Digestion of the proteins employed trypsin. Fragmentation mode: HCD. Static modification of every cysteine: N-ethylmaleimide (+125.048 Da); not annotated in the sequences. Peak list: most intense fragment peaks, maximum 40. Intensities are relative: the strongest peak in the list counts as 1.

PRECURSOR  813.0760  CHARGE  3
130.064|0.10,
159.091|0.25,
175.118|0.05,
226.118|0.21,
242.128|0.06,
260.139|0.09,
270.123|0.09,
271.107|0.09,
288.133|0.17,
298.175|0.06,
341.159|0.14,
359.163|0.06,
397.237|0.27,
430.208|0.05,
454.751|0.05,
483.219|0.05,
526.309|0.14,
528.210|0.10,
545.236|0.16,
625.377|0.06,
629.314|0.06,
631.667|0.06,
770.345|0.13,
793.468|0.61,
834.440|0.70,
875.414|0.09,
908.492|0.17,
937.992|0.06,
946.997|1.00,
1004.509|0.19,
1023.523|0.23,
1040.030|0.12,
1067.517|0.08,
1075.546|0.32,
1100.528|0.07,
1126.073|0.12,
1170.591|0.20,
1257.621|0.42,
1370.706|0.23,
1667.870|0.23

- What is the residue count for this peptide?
  Length: 22 residues.

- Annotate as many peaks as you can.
  * 159.091 = immonium W
* 175.118 = y1
* 226.118 = int. PQ
* 260.139 = a2
* 270.123 = b2-H2O
* 288.133 = b2
* 298.175 = int. PSI
* 341.159 = b3-H2O
* 397.237 = y7 2+
* 430.208 = b4
* 454.751 = y8 2+
* 526.309 = y4
* 545.236 = b5
* 625.377 = y5
* 629.314 = y11 2+
* 770.345 = b7
* 793.468 = y7
* 834.440 = y15 2+
* 908.492 = y8
* 937.992 = y17-H2O 2+
* 946.997 = y17 2+
* 1004.509 = y18 2+
* 1023.523 = y9
* 1040.030 = y19 2+
* 1067.517 = b10
* 1075.546 = y20 2+
* 1126.073 = y21 2+
* 1170.591 = y10
* 1257.621 = y11
* 1370.706 = y12
* 1667.870 = y15

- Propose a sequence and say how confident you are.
  WTAADPQPSILSFDDPAVTHLR (prob. 0.99)

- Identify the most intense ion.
  m/z 946.997 represents y17 2+, namely the last 17 residues (PQPSILSFDDPAVTHLR), charge 2+.

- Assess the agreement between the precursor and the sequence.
  Compared with the calculated m/z (813.0764), the error amounts to -0.5 ppm.

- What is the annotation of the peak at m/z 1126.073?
  m/z 1126.073 is assigned as y21 2+, that is, the last 21 residues (TAADPQPSILSFDDPAVTHLR), charge 2+.

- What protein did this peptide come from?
  1-phosphatidylinositol 4-kinase (RHTO0S_07e02630g, A0A061AYN8, Rhodotorula toruloides), residues 191 to 212 (not unique: other genes encoding it, 1).